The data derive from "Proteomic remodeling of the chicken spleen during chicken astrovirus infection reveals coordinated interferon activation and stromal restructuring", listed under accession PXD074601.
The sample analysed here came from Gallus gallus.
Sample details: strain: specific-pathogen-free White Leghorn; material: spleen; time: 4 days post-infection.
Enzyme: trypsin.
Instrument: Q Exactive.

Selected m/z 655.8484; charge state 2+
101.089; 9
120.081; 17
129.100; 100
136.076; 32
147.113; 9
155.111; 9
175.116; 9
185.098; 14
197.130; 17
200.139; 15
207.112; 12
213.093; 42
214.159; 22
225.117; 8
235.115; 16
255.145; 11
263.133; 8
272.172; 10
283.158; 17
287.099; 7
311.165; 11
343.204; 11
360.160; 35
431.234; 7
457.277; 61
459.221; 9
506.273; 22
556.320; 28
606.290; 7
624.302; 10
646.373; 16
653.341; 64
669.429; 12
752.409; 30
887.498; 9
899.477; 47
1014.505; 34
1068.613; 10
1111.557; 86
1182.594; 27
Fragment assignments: y9 (1111.557) | y5 (653.341) | y7 (899.477) | y8 (1014.505) | immonium Y (136.076) | y6 (752.409) | y10 (1182.594) | y4 (506.273) | immonium F (120.081) | b2 (200.139) | y2-NH3 (255.145) | y2 (272.172) | internal PDFV (459.221) | internal PDFVF (606.290)
Assignment: KAPDFVFYAPR
How sure: confident, 99%
Molecular formula: C64H91N15O15 | Calculated mass: 1309.6819 Da | Neutral mass: 1309.682 Da | Residues the ladder does not order: Y8-A9, P10-R11